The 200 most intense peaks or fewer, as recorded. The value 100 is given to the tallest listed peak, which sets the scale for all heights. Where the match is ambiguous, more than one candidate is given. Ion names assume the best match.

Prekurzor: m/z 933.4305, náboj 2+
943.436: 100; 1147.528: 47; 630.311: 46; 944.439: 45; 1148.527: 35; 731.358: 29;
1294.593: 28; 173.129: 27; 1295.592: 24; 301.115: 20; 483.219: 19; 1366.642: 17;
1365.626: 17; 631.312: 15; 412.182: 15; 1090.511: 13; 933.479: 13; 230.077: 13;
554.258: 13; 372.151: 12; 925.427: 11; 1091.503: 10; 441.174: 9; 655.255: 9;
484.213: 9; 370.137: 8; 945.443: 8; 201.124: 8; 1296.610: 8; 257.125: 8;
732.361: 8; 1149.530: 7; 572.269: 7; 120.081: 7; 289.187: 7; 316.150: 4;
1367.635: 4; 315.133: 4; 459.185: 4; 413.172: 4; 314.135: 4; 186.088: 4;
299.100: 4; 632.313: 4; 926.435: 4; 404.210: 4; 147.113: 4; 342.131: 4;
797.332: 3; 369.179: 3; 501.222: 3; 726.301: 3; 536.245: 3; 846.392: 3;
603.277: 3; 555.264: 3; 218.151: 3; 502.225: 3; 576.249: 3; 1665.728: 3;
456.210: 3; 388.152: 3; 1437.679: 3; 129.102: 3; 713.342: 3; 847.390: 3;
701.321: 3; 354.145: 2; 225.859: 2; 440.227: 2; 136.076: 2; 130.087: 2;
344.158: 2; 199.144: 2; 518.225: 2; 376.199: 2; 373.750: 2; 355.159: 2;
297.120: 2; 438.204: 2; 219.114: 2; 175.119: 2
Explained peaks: 120.08 [immonium F] | 129.10 [y1-H2O] | 130.09 [y1-NH3] | 147.11 [y1] | 173.13 [a2] | 186.09 [internal GGA] | 201.12 [b2] | 218.15 [y2] | 219.11 [internal AF] | 230.08 [internal DGG] | 257.13 [internal GGAA] | 289.19 [y3] | 301.12 [internal DGGA] | 314.14 [internal PDT] | 316.15 [b3] | 342.13 [internal PED] | 355.16 [b4-H2O] | 404.21 [y4] | 412.18 [b5-H2O] | 483.22 [b6-H2O] | 501.22 [b6] | 554.26 [b7-H2O] | 555.26 [b7-H2O iso1] | 572.27 [b7] | 630.31 [y6] | 631.31 [y6 iso1] | 632.31 [y6 iso2] | 655.26 [internal PDTPED] | 701.32 [b8-H2O] | 713.34 [y7-H2O] | 731.36 [y7] | 732.36 [y7 iso1] | 846.39 [y8] | 847.39 [y8 iso1] | 925.43 [y9-H2O] | 926.44 [y9-H2O iso1] | 943.44 [y9] | 944.44 [y9 iso1] | 945.44 [y9 iso2] | 1090.51 [y10] | 1147.53 [y11] | 1148.53 [y11 iso1] | 1149.53 [y11 iso2] | 1294.59 [y12] | 1295.59 [y12 iso1] | 1365.63 [y13] | 1665.73 [y17]
Peptide: SIDGGAAFGFPDTPEDAAK
Confidence in the match: confident
Not ruled out: n/a
PTMs: none | Elemental formula: C82H120N20O30 | Error: -0.8 ppm | Bond coverage: 14 of 18 | Source protein: Phospholipase D alpha 1 (PLDa1, Q9SDZ6) | Organism: Solanum lycopersicum | Observed mass: 1864.846 Da | Order taken from the database: S1-I2, G4-A6, P14-E15

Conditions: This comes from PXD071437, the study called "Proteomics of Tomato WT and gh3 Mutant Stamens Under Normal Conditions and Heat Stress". The biological source of the sample is Solanum lycopersicum. Recorded for this sample: strain: Micro-Tom; material: stamens from 10 mm floral buds. Digest: trypsin. The mass spectrometer used for acquisition was Q Exactive.